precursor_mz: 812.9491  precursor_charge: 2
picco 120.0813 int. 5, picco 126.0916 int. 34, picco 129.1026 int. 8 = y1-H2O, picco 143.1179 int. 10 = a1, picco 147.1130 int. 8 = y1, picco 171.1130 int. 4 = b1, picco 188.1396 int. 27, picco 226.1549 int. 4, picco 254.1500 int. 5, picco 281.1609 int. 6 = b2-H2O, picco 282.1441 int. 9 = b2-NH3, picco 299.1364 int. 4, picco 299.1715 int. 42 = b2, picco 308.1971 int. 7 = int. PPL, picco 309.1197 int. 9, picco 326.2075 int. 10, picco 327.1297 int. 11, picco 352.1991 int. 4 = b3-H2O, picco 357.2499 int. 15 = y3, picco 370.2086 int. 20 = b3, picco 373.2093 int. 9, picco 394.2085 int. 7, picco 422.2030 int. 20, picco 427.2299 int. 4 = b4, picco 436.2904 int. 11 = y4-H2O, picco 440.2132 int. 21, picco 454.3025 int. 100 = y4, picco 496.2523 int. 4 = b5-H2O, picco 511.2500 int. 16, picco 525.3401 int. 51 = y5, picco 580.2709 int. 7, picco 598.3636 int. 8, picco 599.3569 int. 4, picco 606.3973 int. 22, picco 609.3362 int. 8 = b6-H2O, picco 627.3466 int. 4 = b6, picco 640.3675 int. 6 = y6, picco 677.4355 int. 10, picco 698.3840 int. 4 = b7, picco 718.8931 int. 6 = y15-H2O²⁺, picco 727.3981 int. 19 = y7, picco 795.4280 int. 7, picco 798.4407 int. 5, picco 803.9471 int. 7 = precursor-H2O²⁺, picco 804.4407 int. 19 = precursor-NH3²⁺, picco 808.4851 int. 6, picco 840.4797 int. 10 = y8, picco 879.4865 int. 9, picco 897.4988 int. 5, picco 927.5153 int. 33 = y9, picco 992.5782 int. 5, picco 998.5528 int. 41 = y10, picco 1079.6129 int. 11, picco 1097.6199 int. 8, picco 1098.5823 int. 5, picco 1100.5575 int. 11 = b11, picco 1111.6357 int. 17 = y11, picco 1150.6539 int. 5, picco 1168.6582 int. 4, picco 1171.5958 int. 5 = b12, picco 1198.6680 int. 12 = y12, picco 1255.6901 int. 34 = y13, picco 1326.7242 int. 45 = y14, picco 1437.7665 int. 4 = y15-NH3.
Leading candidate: (+42.01)-KQAGSLASLSDAPPLK [confident, 99%]
Monoisotopic mass: 1623.8832 Da | Precursor mass error: +0.3 ppm | From protein: Centrosomal protein 43 (CEP43, O95684) | Position in protein: 275-290 | Taxon: Homo sapiens | Stretches of unproven order: P14-L15

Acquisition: Sample from Homo sapiens. Digested with trypsin. MS/MS fragmentation: HCD.